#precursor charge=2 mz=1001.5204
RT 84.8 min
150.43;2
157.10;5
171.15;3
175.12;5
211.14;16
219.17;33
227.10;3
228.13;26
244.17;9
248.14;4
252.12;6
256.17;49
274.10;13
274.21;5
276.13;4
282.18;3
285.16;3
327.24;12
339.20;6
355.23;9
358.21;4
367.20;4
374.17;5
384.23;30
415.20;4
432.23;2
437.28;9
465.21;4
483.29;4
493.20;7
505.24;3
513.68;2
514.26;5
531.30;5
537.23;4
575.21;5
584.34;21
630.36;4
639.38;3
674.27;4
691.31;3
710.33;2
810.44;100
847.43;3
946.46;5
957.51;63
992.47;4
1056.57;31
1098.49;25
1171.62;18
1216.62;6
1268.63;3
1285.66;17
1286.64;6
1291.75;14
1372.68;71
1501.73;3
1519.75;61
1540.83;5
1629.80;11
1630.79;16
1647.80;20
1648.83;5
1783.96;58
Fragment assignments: none made
Candidate: no peptide assigned
Measured neutral mass: 2001.026 Da

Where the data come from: The sample comes from Homo sapiens. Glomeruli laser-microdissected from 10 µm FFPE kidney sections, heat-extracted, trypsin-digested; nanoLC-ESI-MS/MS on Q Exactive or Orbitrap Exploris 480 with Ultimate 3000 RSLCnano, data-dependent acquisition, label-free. Protease: trypsin.